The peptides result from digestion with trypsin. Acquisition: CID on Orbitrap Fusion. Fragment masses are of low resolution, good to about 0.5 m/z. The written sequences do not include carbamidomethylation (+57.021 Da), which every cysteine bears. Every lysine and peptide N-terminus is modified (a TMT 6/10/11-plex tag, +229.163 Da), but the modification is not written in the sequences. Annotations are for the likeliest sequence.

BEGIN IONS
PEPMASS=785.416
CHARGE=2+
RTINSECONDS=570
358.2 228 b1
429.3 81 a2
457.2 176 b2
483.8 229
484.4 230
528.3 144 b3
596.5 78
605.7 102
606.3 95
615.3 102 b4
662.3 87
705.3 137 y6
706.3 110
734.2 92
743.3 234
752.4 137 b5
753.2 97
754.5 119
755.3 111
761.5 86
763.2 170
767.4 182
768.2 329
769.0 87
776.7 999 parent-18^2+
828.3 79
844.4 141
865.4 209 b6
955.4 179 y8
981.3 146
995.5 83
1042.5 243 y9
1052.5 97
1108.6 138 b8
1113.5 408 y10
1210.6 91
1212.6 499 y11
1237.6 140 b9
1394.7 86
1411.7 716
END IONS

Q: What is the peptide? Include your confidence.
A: QVASHINEETGR
Estimated confidence: 0.99
Lower-ranked matches: -

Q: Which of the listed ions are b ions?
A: b1, b2, b3, b4, b5, b6, b8 and b9.

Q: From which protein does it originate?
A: Uncharacterized oxidoreductase YciK (yciK, P31808), residues 51 to 62.

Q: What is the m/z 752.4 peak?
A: The m/z 752.4 peak is b5, meaning the first 5 residues (QVASH), charge 1+.